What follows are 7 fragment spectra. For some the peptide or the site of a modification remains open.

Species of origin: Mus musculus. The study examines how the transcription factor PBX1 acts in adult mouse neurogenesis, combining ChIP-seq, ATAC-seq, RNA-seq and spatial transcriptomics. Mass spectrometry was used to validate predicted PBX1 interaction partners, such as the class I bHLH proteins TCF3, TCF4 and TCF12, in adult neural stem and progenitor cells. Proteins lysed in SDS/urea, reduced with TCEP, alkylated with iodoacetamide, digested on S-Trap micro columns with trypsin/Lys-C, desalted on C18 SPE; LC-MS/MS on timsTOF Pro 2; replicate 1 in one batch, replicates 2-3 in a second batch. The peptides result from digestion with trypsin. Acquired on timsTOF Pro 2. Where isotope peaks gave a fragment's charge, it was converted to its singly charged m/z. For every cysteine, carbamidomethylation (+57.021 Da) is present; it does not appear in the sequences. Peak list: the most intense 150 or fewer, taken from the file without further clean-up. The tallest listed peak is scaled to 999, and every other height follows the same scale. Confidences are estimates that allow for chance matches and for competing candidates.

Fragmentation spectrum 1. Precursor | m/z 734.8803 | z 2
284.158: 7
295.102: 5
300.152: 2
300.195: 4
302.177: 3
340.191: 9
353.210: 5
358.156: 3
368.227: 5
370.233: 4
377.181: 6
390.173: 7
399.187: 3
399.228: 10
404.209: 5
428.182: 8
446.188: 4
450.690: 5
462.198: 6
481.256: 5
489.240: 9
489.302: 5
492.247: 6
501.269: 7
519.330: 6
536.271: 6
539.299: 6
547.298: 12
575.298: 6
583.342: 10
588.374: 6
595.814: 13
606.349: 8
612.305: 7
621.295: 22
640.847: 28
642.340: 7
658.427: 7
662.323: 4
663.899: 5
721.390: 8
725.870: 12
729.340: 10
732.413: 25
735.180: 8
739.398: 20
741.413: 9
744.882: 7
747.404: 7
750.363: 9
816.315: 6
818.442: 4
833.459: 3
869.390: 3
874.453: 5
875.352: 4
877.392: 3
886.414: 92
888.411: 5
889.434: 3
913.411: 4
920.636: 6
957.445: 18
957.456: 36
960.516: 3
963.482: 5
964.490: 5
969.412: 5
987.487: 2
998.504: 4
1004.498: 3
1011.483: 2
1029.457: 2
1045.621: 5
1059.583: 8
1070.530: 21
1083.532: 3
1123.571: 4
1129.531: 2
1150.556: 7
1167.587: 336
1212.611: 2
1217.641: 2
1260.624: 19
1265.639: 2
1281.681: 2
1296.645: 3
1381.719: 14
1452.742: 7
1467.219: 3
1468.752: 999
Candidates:
1. TLSTRSTANQSFR	45%
2. other	55%
Fragment ions:
- 284.158: b3-H2O
- 302.177: b3
- 575.298: y10-H2O 2+
- 725.870: prec-H2O 2+
- 747.404: b7
- 818.442: b8
- 1150.556: y10-NH3
- 1167.587: y10
- 1468.752: prec

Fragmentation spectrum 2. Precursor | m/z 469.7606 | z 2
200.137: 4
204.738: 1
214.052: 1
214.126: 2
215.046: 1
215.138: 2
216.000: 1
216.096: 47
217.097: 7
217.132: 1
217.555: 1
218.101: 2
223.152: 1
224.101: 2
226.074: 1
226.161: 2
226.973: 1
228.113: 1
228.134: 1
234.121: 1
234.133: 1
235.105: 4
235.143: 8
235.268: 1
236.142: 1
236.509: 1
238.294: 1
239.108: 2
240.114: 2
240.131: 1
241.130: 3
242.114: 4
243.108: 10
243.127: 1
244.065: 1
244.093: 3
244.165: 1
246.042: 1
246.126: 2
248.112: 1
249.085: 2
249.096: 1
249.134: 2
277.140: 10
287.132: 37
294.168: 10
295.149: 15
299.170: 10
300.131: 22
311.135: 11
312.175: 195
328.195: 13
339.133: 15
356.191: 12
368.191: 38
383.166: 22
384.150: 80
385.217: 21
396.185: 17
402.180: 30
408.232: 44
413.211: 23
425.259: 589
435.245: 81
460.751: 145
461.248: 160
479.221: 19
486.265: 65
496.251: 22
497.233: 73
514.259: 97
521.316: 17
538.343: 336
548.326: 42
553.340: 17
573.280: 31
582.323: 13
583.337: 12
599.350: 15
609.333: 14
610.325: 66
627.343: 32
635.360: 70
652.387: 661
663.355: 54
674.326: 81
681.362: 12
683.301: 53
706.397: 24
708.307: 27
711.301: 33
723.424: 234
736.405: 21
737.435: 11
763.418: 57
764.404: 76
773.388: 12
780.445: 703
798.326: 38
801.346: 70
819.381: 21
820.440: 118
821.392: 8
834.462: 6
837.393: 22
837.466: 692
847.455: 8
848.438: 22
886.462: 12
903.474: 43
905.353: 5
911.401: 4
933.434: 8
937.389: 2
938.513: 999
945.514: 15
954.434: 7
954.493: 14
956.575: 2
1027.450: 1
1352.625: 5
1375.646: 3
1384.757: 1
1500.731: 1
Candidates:
1. REVEIHR	55%
2. other	45%
Fragment ions:
- 294.168: y2-H2O
- 295.149: y2-NH3
- 312.175: y2
- 368.191: b3-NH3
- 385.217: b3
- 408.232: y3-NH3
- 425.259: y3
- 460.751: prec-H2O 2+
- 461.248: prec-NH3 2+
- 486.265: a4
- 496.251: b4-H2O
- 497.233: b4-NH3
- 514.259: b4
- 599.350: a5
- 609.333: b5-H2O
- 627.343: b5
- 635.360: y5-H2O
- 736.405: a6
- 764.404: b6
- 938.513: prec

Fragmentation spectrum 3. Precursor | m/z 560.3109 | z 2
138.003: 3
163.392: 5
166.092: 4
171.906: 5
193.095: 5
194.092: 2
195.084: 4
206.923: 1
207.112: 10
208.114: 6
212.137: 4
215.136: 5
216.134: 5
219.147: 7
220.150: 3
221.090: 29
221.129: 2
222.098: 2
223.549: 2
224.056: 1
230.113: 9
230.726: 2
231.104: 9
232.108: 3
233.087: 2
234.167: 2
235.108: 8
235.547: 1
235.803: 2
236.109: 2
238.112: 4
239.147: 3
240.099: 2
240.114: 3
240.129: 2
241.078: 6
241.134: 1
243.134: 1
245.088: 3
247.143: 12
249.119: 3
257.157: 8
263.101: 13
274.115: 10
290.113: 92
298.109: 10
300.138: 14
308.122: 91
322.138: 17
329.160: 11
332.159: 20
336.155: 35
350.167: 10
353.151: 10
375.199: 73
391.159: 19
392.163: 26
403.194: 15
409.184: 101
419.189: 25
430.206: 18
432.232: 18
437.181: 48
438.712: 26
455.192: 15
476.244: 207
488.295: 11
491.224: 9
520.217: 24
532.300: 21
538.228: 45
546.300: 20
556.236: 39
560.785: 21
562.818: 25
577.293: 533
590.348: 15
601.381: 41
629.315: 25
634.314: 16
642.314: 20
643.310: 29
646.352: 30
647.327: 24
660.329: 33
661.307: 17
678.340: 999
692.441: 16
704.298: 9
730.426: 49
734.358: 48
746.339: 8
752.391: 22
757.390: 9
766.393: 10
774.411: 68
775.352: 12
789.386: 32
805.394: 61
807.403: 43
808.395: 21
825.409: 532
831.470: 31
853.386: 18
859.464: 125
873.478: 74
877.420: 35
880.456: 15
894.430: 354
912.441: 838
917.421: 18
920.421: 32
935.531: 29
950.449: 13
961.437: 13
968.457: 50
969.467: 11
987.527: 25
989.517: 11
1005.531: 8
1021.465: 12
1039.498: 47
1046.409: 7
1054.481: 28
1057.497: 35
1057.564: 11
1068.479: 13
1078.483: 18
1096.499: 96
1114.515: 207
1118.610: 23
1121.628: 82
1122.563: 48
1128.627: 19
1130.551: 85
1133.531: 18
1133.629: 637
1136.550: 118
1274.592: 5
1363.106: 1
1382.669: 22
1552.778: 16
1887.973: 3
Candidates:
1. FVVQNVSAQK	25%
2. other	75%
Fragment ions:
- 219.147: a2
- 247.143: b2
- 532.300: y5
- 629.315: y6-NH3
- 646.352: y6
- 757.390: b7-NH3
- 774.411: b7
- 873.478: y8

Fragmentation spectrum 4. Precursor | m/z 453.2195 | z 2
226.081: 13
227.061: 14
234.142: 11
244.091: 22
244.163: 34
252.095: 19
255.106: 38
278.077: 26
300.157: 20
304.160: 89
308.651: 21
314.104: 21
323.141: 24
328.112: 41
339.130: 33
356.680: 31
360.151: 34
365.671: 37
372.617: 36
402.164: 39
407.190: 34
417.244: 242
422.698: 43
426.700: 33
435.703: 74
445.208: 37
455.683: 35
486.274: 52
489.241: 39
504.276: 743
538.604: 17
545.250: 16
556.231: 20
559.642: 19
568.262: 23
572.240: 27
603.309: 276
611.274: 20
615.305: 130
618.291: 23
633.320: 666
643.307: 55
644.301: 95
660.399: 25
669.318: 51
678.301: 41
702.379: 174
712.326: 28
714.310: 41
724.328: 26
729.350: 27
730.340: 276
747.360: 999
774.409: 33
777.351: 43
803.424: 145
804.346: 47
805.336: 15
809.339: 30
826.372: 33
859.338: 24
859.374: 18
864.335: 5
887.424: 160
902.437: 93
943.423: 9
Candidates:
1. GTNESLER	95%
Modifications: none
Formula: C35H60N12O16
Precursor mass error: -0.6 ppm
Fragment ions:
- 226.081: int. NE-H2O
- 244.091: int. NE
- 255.106: b3-H2O
- 304.160: y2
- 308.651: y5-NH3 2+
- 365.671: y6-NH3 2+
- 402.164: b4
- 417.244: y3
- 504.276: y4
- 615.305: y5-H2O
- 633.320: y5
- 729.350: y6-H2O
- 730.340: y6-NH3
- 747.360: y6

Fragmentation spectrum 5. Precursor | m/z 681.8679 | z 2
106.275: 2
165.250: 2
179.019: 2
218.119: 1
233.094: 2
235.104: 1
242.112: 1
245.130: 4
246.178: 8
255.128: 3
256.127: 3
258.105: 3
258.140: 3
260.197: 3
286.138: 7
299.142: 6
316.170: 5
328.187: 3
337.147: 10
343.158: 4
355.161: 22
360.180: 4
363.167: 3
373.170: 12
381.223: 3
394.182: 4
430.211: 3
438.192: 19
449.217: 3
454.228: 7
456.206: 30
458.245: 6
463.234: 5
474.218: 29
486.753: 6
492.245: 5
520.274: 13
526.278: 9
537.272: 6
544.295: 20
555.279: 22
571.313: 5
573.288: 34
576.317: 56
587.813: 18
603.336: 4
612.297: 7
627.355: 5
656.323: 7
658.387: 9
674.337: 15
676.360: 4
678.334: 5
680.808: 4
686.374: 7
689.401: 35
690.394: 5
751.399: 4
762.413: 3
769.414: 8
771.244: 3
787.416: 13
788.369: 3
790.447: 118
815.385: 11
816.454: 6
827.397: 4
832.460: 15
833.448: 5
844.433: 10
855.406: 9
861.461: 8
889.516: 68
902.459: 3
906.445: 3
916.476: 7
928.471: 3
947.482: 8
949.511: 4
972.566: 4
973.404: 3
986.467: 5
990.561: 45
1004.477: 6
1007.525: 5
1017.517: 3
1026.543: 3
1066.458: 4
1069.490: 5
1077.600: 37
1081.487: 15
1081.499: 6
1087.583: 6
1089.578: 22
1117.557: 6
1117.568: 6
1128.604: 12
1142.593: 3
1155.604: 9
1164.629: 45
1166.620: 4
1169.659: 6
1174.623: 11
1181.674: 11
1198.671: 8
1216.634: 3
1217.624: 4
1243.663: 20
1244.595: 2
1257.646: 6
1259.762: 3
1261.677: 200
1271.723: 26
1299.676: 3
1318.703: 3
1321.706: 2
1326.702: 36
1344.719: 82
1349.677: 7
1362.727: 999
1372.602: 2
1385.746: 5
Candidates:
1. LDGSTKSEERLK	50%
2. other	50%
Fragment ions:
- 260.197: y2
- 286.138: b3
- 355.161: b4-H2O
- 373.170: b4
- 456.206: b5-H2O
- 474.218: b5
- 889.516: y7
- 972.566: y8-H2O
- 990.561: y8
- 1077.600: y9
- 1117.568: y10-NH3
- 1216.634: b11
- 1362.727: prec

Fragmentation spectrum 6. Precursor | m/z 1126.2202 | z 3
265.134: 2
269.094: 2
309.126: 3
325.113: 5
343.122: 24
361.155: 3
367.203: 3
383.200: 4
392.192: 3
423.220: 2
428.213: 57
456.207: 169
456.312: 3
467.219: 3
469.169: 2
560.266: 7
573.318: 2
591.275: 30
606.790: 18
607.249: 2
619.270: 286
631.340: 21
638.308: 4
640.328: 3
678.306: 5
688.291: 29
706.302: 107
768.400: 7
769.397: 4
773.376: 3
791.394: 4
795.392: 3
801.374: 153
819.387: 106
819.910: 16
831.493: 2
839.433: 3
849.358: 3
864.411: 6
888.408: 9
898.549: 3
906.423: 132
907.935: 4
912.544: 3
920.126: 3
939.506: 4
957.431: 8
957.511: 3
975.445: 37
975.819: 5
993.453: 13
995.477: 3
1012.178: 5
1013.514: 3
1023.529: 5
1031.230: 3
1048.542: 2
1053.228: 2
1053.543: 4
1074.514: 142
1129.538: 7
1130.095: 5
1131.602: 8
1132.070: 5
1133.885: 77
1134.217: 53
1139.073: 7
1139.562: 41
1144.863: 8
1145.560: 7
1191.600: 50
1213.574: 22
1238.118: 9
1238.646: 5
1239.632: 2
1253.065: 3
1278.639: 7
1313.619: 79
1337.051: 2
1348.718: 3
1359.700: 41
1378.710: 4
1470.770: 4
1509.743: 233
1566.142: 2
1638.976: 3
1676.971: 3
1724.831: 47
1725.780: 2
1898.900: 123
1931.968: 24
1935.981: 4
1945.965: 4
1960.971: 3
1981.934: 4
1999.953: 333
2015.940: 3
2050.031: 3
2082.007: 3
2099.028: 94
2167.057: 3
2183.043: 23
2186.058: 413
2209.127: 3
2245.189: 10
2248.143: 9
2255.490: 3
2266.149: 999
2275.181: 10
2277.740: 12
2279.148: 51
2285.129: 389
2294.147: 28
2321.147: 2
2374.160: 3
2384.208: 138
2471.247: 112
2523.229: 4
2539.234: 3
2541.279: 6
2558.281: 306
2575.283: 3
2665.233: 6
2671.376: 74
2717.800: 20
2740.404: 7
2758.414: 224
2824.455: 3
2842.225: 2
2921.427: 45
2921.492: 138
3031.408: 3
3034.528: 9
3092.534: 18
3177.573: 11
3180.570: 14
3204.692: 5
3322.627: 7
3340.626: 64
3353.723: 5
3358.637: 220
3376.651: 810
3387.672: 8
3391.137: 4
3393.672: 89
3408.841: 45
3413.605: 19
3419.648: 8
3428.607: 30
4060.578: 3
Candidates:
1. (-17.03)-QSSGLYSLSSVVSVTSSSQPVTCNVAHPATNTK	99%
Modifications: cyclisation to pyroglutamate on the N-terminus
Formula: C142H230N40O53S
Precursor mass error: +4.0 ppm
Fragment ions:
- 325.113: b4-H2O
- 343.122: b4
- 361.155: int. VTC
- 428.213: a5
- 456.207: b5
- 591.275: a6
- 606.790: y11 2+
- 619.270: b6
- 631.340: y6
- 678.306: a7
- 688.291: b7-H2O
- 706.302: b7
- 768.400: y7
- 769.397: y7 isotope
- 791.394: a8
- 801.374: b8-H2O
- 819.387: b8
- 839.433: y8
- 888.408: b9-H2O
- 906.423: b9
- 975.445: b10-H2O
- 993.453: b10
- 1074.514: b11-H2O
- 1191.600: b12
- 1278.639: b13
- 1313.619: y12
- 1359.700: b14-H2O
- 1509.743: y14
- 1724.831: y16
- 1898.900: y18
- 1981.934: y19-H2O
- 1999.953: y19
- 2082.007: y20-NH3
- 2099.028: y20
- 2186.058: y21
- 2285.129: y22
- 2384.208: y23
- 2471.247: y24
- 2558.281: y25
- 2671.376: y26
- 2740.404: y27-H2O
- 2758.414: y27
- 2921.427: y28
- 3034.528: y29
- 3376.651: prec

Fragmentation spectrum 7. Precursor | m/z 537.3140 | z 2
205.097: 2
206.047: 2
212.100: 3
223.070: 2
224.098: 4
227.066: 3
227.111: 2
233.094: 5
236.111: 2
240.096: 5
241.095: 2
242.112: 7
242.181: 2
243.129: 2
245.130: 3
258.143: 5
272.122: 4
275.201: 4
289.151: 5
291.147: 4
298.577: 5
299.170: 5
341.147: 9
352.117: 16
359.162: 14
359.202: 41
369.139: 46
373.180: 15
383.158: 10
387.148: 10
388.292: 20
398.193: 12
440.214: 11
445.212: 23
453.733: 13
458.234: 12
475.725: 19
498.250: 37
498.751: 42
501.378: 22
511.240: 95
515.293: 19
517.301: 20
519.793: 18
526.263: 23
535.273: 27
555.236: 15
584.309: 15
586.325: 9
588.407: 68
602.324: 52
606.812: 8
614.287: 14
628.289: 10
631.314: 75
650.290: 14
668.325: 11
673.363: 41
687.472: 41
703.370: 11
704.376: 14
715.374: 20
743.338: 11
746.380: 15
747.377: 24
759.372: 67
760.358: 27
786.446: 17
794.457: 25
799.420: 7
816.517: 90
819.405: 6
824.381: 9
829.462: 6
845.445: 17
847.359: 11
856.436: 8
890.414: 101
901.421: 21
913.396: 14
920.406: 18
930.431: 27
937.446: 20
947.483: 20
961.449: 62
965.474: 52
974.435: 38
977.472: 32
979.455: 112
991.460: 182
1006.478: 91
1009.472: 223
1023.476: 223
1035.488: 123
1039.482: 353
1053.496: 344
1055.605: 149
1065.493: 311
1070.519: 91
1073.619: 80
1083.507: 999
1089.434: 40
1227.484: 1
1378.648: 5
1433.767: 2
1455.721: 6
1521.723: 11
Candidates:
1. EQEVSILKK	85%
2. other	15%
Modifications: none
Formula: C47H84N12O16
Precursor mass error: +0.6 ppm
Taxon: Mus musculus
Fragment ions:
- 240.096: b2-H2O
- 359.162: a3
- 369.139: b3-H2O
- 387.148: b3
- 388.292: y3
- 501.378: y4
- 555.236: b5-H2O
- 588.407: y5
- 668.325: b6-H2O
- 687.472: y6
- 799.420: b7
- 816.517: y7
- 1073.619: prec